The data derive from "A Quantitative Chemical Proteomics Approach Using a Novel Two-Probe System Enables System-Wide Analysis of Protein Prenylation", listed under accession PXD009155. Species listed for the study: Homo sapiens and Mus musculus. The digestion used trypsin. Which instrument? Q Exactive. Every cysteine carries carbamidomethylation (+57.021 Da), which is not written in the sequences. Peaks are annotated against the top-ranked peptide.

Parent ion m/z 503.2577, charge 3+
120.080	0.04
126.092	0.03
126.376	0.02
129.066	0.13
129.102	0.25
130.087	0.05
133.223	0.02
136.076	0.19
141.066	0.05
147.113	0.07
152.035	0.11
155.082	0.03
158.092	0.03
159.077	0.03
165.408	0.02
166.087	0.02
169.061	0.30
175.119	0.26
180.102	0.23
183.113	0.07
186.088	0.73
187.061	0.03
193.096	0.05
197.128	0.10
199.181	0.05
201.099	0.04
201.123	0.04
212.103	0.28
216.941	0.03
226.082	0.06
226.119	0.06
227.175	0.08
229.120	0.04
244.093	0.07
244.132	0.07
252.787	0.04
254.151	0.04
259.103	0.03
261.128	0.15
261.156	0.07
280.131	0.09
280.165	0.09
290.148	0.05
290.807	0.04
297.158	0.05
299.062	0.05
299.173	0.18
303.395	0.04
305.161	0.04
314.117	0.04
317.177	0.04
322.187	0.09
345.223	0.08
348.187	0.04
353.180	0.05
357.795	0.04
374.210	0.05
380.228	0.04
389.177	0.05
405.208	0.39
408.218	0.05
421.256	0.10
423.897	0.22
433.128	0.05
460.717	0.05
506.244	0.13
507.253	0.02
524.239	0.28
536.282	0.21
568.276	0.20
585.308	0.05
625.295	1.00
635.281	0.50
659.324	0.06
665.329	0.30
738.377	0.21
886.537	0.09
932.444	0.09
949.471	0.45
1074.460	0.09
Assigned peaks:
* 129.10 = y1-H2O+
* 130.09 = y1-NH3+
* 136.08 = immonium Y
* 147.11 = y1+
* 158.09 = a2+
* 166.09 = y3-NH3++
* 169.06 = b2-NH3+
* 186.09 = b2+
* 199.18 = int. IL-CO
* 212.10 = int. PN
* 227.18 = int. IL
* 244.13 = y2-NH3+
* 259.10 = int. GSN
* 261.13 = int. LM[Oxidation]
* 261.16 = y2+
* 299.17 = b3+
* 348.19 = y3+
* 374.21 = int. ILM[Oxidation]
* 405.21 = y4+
* 568.28 = y5+
* 625.30 = y6+
* 738.38 = y7+
* 932.44 = y9-NH3+
* 949.47 = y9+
Interpretation: GQILM[Oxidation]PNIGYGSNK 0.99
Mods: oxidation on M5
Formula: C65H106N18O21S
Calculated monoisotopic mass: 1506.7501 Da
Precursor error: +0.8 ppm
Cleavages seen: 10 of 13
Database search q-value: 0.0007
Precursor neutral mass: 1506.751 Da